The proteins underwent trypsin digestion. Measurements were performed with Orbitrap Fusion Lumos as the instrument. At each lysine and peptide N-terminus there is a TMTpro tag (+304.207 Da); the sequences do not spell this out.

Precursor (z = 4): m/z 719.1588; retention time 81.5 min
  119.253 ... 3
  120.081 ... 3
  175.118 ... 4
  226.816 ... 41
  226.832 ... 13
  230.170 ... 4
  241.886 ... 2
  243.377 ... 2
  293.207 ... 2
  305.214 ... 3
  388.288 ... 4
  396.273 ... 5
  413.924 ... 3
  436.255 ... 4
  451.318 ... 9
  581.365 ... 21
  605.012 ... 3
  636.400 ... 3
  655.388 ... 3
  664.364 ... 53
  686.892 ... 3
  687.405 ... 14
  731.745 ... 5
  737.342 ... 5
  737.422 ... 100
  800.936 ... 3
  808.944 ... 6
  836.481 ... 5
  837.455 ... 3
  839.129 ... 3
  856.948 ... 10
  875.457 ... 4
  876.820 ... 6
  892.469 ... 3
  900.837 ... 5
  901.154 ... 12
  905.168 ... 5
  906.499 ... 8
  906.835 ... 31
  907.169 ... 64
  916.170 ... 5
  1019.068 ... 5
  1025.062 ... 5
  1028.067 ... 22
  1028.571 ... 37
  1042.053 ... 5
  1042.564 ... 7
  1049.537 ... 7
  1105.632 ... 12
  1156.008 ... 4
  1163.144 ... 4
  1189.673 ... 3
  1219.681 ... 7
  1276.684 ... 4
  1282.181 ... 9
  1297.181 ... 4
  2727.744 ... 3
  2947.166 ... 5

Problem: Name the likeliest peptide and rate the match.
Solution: MLDPNLLRNEPDAVAEKLAR (99%)

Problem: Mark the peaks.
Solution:
- y1, 175.118
- intact tag, 305.214
- y4^2, 396.273
- b1, 436.255
- y8^2, 581.365
- b3, 664.364
- y10^2, 687.405
- y17^3, 737.422
- y12^2, 808.944
- b17^3, 839.129
- b12^2, 856.948
- b5, 875.457
- b18^3, 876.820
- b13^2, 892.469
- b16^2, 1042.053
- b16^2 13C, 1042.564
- y17^2, 1105.632
- y18^2, 1163.144
- y19^2, 1219.681

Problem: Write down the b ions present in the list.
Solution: b1, b3, b5, b12, b13, b16, b17 and b18.

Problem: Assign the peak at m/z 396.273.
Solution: The m/z 396.273 peak is y4^2, meaning the last 4 residues (KLAR), charge 2+.